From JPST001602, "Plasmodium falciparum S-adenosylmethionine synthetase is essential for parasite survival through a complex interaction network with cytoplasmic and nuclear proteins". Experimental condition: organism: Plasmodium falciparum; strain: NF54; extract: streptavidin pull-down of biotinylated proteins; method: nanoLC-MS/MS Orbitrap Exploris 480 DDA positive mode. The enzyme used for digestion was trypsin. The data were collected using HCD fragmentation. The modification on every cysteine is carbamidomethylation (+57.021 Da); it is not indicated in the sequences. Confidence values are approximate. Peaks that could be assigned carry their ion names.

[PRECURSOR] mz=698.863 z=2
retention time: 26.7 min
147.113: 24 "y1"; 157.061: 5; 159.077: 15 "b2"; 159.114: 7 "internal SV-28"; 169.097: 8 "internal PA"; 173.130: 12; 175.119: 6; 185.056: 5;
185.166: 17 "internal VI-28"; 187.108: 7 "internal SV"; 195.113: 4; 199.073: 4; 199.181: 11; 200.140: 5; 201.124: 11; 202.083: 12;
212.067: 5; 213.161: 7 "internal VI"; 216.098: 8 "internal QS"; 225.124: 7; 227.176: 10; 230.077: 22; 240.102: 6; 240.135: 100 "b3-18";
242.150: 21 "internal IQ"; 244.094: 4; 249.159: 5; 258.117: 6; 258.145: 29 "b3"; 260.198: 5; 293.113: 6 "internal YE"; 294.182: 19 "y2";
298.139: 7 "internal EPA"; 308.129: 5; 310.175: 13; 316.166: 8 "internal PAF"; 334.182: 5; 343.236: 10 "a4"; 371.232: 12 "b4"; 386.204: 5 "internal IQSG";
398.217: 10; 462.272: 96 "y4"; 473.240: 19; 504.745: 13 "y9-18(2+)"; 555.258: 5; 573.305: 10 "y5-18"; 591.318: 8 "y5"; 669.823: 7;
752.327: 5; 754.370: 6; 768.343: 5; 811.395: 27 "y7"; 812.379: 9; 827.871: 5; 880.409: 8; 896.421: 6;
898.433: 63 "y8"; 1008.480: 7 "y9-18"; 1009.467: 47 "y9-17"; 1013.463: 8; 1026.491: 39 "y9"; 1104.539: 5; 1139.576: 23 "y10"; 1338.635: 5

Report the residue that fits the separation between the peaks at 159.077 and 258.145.
The gap is 99.068, which matches valine (V), residue mass 99.068.

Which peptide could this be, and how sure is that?
#1 ASVIQSGYEPAFK: 0.99

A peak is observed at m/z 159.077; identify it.
m/z 159.077 = b2; the first 2 residues (AS), charge 1+.

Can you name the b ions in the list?
b2, b3 and b4.